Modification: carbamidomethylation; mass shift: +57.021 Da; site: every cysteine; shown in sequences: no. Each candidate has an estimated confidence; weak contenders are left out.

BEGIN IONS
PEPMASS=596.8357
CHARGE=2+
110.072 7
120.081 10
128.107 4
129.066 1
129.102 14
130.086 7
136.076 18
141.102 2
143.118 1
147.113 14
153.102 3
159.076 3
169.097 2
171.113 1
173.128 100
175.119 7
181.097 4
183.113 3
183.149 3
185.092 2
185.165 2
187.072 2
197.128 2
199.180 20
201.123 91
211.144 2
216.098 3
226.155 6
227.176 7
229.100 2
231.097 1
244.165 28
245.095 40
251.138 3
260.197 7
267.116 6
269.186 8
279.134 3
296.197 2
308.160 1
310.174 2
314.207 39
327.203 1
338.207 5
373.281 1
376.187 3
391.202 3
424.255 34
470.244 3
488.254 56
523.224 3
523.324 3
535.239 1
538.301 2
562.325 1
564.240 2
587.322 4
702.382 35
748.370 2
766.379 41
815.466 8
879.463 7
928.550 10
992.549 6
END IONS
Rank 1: none found

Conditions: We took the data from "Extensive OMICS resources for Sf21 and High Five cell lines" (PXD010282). Species listed for the study: Spodoptera frugiperda and Trichoplusia ni. Enzyme used for proteolysis: trypsin. Processing: isotope clusters collapsed and converted to charge 1; other peaks left as measured.